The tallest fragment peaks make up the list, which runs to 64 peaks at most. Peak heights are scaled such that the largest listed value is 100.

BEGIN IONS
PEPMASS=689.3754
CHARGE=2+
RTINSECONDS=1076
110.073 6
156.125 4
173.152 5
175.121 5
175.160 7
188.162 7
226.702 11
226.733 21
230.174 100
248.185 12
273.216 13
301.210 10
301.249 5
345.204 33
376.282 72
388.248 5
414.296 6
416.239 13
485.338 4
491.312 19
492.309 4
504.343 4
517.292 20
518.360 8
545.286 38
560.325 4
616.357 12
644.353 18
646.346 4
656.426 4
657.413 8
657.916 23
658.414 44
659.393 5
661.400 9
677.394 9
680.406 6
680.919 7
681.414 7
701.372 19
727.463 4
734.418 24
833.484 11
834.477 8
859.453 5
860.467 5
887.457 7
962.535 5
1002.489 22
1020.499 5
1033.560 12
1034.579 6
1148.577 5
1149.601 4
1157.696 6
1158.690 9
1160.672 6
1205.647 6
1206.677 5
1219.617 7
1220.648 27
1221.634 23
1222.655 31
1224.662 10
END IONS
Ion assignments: [(376.282, "y1 +K[+229.1629]"), (491.312, "y2 +D"), (677.394, "y3 +W"), (734.418, "y4 +G"), (833.484, "y5 +V"), (962.535, "y6 +E"), (1033.560, "y7 +A"), (517.292, "y7 2+"), (345.204, "b1 +[+229.1629]-D"), (416.239, "b2 +A"), (545.286, "b3 +E"), (644.353, "b4 +V"), (701.372, "b5 +G"), (887.457, "b6 +W"), (1002.489, "b7 +D"), (659.393, "y3-H2O"), (388.248, "a2"), (616.357, "a4"), (859.453, "a6"), (230.174, "intact tag"), (492.309, "y2 M+1"), (834.477, "y5 M+1"), (860.467, "a6 M+1"), (1034.579, "y7 M+1")]
First choice: [+229.1629]-DAEVGWDK[+229.1629]
Estimated probability: 90%
Alternative assignments: nothing close
Mods: a TMT 6/10/11-plex tag on the N-terminus and a TMT 6/10/11-plex tag on K8
Elemental formula: C56[13C]8H98N12[15N]2O19
Theoretical neutral mass: 1376.7342 Da
Mass error: +1.5 ppm
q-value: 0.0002
Observed mass: 1376.736 Da

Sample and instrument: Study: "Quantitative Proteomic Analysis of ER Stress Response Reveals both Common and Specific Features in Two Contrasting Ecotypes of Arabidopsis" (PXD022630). The sample comes from Arabidopsis thaliana. The study compares the proteome response to endoplasmic reticulum stress, induced by tunicamycin, in seedlings of two Arabidopsis ecotypes (Col and Ler) differing in stress sensitivity, with a bzip28 bzip60 double mutant in the Col background as a further control. Untreated and treated seedlings were analysed in three biological replicates using TMT isobaric labelling, so each run holds a mix of conditions. Conditions of this sample: material: whole seedlings. Peptides were produced with trypsin as the protease. MS/MS on Q Exactive, fragmentation by HCD.